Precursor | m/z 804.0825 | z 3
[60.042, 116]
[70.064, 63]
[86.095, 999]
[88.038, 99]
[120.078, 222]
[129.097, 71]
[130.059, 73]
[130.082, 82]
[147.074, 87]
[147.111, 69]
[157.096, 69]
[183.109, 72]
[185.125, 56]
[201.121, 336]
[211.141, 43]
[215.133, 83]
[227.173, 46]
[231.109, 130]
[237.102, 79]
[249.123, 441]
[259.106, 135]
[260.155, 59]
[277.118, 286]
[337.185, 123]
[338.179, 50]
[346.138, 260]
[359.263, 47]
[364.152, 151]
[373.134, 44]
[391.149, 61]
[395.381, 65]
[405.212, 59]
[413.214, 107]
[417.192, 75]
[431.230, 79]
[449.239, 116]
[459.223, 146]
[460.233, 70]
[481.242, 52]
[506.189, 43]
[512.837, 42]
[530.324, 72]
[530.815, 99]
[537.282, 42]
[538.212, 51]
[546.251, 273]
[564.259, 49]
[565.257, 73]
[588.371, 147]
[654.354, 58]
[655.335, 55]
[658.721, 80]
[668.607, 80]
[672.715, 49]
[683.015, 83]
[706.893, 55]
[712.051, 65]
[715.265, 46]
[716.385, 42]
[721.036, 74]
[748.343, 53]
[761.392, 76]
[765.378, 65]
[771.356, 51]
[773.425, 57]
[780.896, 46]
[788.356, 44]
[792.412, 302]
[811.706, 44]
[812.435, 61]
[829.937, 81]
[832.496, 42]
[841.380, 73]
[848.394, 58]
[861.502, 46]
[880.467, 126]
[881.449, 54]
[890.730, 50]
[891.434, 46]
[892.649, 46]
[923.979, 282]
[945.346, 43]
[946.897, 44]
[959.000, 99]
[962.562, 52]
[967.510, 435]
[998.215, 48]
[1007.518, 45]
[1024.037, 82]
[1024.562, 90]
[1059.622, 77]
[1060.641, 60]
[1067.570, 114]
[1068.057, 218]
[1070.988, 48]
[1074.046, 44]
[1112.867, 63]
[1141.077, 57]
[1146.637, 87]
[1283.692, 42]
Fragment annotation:
70.064: imm. P
86.095: imm. L/I
88.038: imm. D
120.078: imm. F
147.111: y1
201.121: internal SL
249.123: a2
259.106: b2-H2O
277.118: b2
346.138: b3-H2O
364.152: b3
417.192: internal STDL
459.223: b4-H2O
546.251: b5-H2O
564.259: b5
588.371: y5
706.893: y13-H2O++
829.937: y15++
880.467: y16++
923.979: y17++
959.000: y18-NH3++
962.562: y9
967.510: y18++
1024.037: y19++
1059.622: y10
1067.570: y20++
1141.077: y21++
1146.637: y11
1283.692: y12
Sequences that fit: {"EFSLSSTDLFHSPAGFVQLSLK": 0.99}
Modified residues: none
Molecular formula: C111H168N26O34
Precursor mass error: +1.7 ppm
Explained intensity: 52%
Cleavages seen: 13 of 21
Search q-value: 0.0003
From protein: C2 domain-containing protein (L484_009515, W9RCA0)
Order not fixed by the main ion series: D8-F10, A14-V17, Q18-L21

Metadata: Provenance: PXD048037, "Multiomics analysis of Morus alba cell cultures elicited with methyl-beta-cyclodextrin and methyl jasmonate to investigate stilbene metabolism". Organism of origin: Morus alba. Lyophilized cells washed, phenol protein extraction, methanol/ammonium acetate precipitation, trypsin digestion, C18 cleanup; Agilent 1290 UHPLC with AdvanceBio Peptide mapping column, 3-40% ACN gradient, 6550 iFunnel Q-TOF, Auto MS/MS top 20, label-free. Conditions of this sample: material: suspension culture cells; extract: total protein, phenol extraction, tryptic digest. Protein cleavage by trypsin. Spectra were recorded on 6550 iFunnel Q-TOF LC/MS using CID fragmentation.